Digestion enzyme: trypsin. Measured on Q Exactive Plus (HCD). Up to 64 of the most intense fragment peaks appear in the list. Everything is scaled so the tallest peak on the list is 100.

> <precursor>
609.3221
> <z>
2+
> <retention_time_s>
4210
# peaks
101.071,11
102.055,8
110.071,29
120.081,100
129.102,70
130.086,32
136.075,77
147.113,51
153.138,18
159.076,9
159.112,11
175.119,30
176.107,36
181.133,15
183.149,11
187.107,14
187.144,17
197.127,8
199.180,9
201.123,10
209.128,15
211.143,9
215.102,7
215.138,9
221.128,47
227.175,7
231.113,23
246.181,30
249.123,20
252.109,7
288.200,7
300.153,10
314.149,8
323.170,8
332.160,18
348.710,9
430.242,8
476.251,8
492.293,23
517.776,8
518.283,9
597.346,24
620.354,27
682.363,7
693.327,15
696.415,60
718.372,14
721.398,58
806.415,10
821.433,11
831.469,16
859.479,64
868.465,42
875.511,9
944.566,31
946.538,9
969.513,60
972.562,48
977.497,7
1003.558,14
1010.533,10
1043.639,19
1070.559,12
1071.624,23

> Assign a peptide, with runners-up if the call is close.
1) FTTFTQGFIR	confident

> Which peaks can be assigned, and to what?
120.081: F immonium
969.513: y8
721.398: y6
221.128: a2
868.465: y7
175.119: y1
620.354: y5
492.293: y4
231.113: b2-H2O
249.123: b2
332.160: b3-H2O
1070.559: y9
101.071: Q immonium
476.251: y8-H2O(2+)
288.200: y2